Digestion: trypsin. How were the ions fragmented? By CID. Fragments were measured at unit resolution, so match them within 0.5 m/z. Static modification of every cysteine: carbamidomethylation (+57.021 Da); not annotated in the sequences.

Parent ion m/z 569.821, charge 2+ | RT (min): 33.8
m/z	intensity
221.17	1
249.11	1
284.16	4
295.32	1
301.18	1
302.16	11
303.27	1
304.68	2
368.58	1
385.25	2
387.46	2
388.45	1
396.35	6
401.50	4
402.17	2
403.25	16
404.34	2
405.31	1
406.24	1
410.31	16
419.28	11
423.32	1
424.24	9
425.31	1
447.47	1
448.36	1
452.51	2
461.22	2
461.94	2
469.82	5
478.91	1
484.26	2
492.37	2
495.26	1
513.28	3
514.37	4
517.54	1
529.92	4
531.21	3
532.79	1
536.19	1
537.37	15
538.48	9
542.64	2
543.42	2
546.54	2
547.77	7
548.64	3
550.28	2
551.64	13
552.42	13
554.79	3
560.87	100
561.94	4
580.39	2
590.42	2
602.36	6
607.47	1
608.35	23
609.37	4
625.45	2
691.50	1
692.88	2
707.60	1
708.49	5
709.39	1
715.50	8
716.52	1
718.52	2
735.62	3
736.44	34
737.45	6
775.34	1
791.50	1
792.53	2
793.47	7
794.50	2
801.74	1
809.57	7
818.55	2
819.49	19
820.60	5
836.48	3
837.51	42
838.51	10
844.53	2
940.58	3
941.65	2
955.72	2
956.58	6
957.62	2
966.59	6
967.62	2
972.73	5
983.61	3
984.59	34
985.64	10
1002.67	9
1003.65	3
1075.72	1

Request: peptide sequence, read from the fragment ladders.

Precursor record: m/z 569.821 | charge 2+ | neutral mass 1137.627 Da.

y ions read from the C-terminal end; the starting point is water plus a proton (19.018):
y2 302.16: +283.14 = possibly P + W (order not shown)
y3 403.25: +101.09 = T
y5 602.36: +199.11 = possibly A + K/Q (order not shown)
y6 715.50: +113.14 = L/I
y7 844.53: +129.03 = E
Difference between MH+ and the last y ion: 294.10 = possibly F + F, or F + M(+15.99), or M + Y, or M(+15.99) + M(+15.99) (order not shown)

b series, reading in from the N-terminus, initial value a proton (1.007):
b? 424.24: +423.23 = a gap of unknown composition
b? 537.37: +113.13 = L/I
b? 608.35: +70.98 = A
b? 736.44: +128.09 = K/Q
b? 837.51: +101.07 = T
b? 984.59: +147.08 = F
What is left from the last b ion to MH+ less water: 136.03 = a gap of unknown composition

The steps fix [294.10]ELA(K/Q)TF[136.03], where a mass stands for residues that they leave open. L is written for L/I.

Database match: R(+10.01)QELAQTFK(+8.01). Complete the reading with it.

R(+10.01)Q weighs 294.168, for the gap of 294.10.
K(+8.01) weighs 136.109, for the gap of 136.03.
The peptide's calculated mass is 1137.626 Da.

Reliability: 0.99
Marked peaks: 284.16 = y(2)-H2O, 302.16 = y(2), 396.35 = a(3), 403.25 = y(3), 404.34 = y(3) isotope, 410.31 = b(7)-H2O++, 419.28 = b(7)++, 424.24 = b(3), 425.31 = b(3) isotope, 513.28 = y(4)-H2O, 514.37 = y(4)-NH3, 537.37 = b(4), 560.87 = precursor-H2O++, 580.39 = a(5), 590.42 = b(5)-H2O, 602.36 = y(5), 608.35 = b(5), 609.37 = b(5) isotope, 715.50 = y(6), 716.52 = y(6) isotope, 736.44 = b(6), 737.45 = b(6) isotope, 819.49 = b(7)-H2O, 820.60 = b(7)-H2O isotope, 837.51 = b(7), 838.51 = b(7) isotope, 844.53 = y(7), 956.58 = a(8), 966.59 = b(8)-H2O, 967.62 = b(8)-H2O isotope, 984.59 = b(8), 985.64 = b(8) isotope